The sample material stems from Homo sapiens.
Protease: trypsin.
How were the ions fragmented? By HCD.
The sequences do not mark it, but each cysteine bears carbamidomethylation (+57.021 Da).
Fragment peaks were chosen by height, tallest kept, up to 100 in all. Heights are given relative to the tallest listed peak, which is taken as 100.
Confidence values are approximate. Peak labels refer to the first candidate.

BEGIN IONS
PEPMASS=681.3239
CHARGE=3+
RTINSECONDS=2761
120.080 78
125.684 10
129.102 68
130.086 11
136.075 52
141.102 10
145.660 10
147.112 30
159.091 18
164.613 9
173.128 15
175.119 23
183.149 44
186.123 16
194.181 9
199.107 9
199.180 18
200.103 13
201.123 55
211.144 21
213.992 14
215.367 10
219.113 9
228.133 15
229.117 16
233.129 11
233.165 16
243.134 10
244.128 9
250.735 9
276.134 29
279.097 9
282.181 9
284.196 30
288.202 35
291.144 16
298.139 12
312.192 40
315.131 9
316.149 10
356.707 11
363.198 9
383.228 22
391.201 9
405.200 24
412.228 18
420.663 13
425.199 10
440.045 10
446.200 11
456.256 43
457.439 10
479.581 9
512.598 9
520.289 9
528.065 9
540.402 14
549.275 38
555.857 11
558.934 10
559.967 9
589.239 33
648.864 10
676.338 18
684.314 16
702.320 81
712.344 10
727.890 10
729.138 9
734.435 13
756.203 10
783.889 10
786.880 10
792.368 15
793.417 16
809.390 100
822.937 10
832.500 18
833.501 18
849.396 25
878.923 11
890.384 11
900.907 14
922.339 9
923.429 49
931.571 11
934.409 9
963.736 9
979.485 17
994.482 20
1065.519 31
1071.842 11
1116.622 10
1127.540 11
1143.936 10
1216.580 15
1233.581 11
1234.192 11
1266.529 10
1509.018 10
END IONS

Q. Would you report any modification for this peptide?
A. Modifications to report: none.

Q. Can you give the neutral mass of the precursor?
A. Taking the proton mass 1.00728 off the m/z and then multiplying by 3 gives 2040.950 Da.

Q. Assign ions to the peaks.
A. 175.119 [y1 +R], 363.198 [y3 +TS], 549.275 [y4 +W], 712.344 [y5 +Y], 809.390 [y6 +P], 405.200 [y6²⁺], 923.429 [y7 +N], 994.482 [y8 +A], 1065.519 [y9 +A], 589.239 [b5], 702.320 [b6 +I], 849.396 [b7 +F], 425.199 [b7²⁺], 1233.581 [b11], 934.409 [b16²⁺], 792.368 [y6-NH3], 684.314 [b6-H2O], 446.200 [internal ANPY], 120.080 [immonium F], 136.075 [immonium Y], 159.091 [immonium W]

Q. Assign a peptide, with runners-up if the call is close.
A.
#1 KCANDIFQAANPYWTSR 99%

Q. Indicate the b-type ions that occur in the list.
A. b5, b6, b7, b11 and b16.

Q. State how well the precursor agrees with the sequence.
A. Theoretical m/z 681.3231; mass error +1.1 ppm.

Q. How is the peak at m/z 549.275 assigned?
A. The annotation at m/z 549.275 is y4, which stands for the last 4 residues (WTSR), charge 1+.